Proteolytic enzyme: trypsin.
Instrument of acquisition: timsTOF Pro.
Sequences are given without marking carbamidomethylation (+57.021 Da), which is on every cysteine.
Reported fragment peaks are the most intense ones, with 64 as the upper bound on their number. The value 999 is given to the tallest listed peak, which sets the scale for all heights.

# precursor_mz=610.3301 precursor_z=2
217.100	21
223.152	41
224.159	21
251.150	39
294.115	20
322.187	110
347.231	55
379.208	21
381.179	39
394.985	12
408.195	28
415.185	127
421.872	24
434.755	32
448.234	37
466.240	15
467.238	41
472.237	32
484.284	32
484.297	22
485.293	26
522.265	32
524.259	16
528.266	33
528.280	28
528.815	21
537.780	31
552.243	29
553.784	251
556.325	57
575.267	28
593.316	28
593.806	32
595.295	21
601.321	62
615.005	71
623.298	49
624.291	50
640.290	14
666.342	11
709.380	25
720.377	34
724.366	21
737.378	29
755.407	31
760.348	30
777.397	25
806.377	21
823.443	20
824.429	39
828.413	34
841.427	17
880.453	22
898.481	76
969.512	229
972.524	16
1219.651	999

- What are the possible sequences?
  LHAGSQAAHSLK (confidence 99%)

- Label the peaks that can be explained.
  a2	223.152
b2	251.150
b3	322.187
y3	347.231
b4	379.208
internal QAAH	408.195
b5-H2O	448.234
b5	466.240
y4	484.284
b11-H2O(2+)	528.266
y11(2+)	553.784
precursor-H2O(2+)	601.321
y8-H2O	823.443
y8-NH3	824.429
y9-H2O	880.453
y9	898.481
y10	969.512
precursor	1219.651

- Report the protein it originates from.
  Glycoside hydrolase family 97 protein (Amuc_1420, B2UKX0), residues 41 to 52.